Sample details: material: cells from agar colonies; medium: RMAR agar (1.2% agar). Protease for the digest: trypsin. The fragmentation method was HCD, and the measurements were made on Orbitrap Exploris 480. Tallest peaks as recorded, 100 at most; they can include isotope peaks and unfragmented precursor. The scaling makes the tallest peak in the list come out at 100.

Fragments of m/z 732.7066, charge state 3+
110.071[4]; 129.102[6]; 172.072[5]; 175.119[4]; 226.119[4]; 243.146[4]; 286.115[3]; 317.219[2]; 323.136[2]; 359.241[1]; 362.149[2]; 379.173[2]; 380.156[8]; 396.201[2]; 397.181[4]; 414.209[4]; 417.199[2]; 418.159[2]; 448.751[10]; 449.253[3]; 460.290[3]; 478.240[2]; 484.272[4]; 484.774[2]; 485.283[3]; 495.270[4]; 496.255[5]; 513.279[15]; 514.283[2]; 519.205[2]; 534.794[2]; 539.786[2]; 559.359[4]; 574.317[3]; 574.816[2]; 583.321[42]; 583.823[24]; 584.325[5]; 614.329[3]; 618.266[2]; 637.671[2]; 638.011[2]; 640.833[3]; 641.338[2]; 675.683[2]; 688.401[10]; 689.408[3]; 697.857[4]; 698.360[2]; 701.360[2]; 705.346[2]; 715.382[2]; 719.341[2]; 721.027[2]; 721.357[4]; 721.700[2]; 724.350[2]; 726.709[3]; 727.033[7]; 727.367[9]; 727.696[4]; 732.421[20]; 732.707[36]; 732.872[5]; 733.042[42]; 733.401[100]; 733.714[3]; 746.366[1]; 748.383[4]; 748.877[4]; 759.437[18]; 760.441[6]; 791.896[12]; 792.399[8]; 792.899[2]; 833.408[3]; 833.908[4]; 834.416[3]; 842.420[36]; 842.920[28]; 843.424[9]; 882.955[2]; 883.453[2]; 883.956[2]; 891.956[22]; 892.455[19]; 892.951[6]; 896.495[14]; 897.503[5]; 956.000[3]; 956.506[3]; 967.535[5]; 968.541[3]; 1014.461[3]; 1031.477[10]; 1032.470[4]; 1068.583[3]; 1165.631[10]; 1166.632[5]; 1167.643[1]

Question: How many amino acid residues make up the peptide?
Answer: 21 residues long.

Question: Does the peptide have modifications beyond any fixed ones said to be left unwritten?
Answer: No, none to report.

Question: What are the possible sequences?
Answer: GNNKVTSTNDPTAHAEVTAIR (prob. 99%)

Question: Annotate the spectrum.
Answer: [(175.12, "y1"), (359.24, "y3"), (460.29, "y4"), (559.36, "y5"), (688.40, "y6"), (759.44, "y7"), (896.50, "y8"), (448.75, "y8(2+)"), (967.54, "y9"), (484.27, "y9(2+)"), (1068.58, "y10"), (534.79, "y10(2+)"), (1165.63, "y11"), (583.32, "y11(2+)"), (640.83, "y12(2+)"), (697.86, "y13(2+)"), (748.38, "y14(2+)"), (791.90, "y15(2+)"), (842.42, "y16(2+)"), (891.96, "y17(2+)"), (956.00, "y18(2+)"), (637.67, "y18(3+)"), (675.68, "y19(3+)"), (172.07, "b2"), (286.12, "b3"), (414.21, "b4"), (513.28, "b5"), (614.33, "b6"), (701.36, "b7"), (1031.48, "b10"), (719.34, "b14(2+)"), (574.32, "y11-H2O(2+)"), (833.41, "y16-H2O(2+)"), (833.91, "y16-NH3(2+)"), (882.96, "y17-H2O(2+)"), (396.20, "b4-H2O"), (397.18, "b4-NH3"), (495.27, "b5-H2O"), (496.26, "b5-NH3"), (1014.46, "b10-NH3"), (485.28, "a5"), (726.71, "parent-H2O(3+)"), (727.03, "parent-NH3(3+)"), (732.71, "parent(3+)"), (243.15, "int(NK)"), (418.16, "int(STND)"), (478.24, "int(PTAHA)"), (110.07, "imm H"), (449.25, "y8(2+) 13C"), (484.77, "y9(2+) 13C"), (514.28, "b5 13C"), (574.82, "y11-H2O(2+) 13C"), (583.82, "y11(2+) 13C"), (584.33, "y11(2+) 13C2"), (638.01, "y18(3+) 13C"), (641.34, "y12(2+) 13C"), (689.41, "y6 13C"), (698.36, "y13(2+) 13C"), (727.37, "parent-NH3(3+) 13C"), (727.70, "parent-NH3(3+) 13C2"), (733.04, "parent(3+) 13C"), (760.44, "y7 13C"), (792.40, "y15(2+) 13C"), (792.90, "y15(2+) 13C2"), (834.42, "y16-NH3(2+) 13C"), (842.92, "y16(2+) 13C"), (843.42, "y16(2+) 13C2"), (883.45, "y17-H2O(2+) 13C"), (883.96, "y17-H2O(2+) 13C2"), (892.46, "y17(2+) 13C"), (892.95, "y17(2+) 13C2"), (897.50, "y8 13C"), (956.51, "y18(2+) 13C"), (968.54, "y9 13C"), (1166.63, "y11 13C"), (1167.64, "y11 13C2")]